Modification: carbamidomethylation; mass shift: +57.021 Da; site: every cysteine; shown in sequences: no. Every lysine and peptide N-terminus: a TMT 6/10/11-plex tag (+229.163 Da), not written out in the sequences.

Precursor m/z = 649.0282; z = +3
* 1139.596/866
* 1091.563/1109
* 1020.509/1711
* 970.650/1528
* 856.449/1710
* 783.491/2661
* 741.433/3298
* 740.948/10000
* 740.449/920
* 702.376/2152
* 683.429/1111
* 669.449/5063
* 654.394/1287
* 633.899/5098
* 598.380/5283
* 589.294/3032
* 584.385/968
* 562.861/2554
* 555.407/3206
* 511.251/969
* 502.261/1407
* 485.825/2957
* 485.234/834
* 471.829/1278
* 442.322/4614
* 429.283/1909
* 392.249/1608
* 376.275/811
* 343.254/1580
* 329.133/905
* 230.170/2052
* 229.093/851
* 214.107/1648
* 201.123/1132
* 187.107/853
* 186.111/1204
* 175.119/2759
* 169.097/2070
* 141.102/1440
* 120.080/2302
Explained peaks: 175.12 -> y(1) +R | 502.26 -> y(4) +PTE | 589.29 -> y(5) +S | 702.38 -> y(6) +I | 1020.51 -> y(9) +GNF | 343.25 -> b(1) +I | 442.32 -> b(2) +V | 555.41 -> b(3) +I | 669.45 -> b(4) +N | 783.49 -> b(5) +N | 485.23 -> y(4)-NH3 | 120.08 -> immonium F | 230.17 -> whole tag
What it could be:
1) IVINNAAGNFISPTER	near certain, 99%
Modified residues: only the fixed ones
Mass error: -0.2 ppm
Explained intensity: 38%
Cleavages seen: 10 of 15
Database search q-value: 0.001
Protein's organism: Homo sapiens
Neutral mass: 1944.063 Da
Order not shown by the fragments: G8-F10, P13-E15

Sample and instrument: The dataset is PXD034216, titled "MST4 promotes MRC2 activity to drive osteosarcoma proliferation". The specimen is from Homo sapiens. Sample details: strain: SaOS-2; material: osteosarcoma cells; tmt mix: MST4 overexpression and empty vector control, three replicates each. Digest: trypsin. The fragmentation method was HCD, and the measurements were made on Orbitrap Fusion.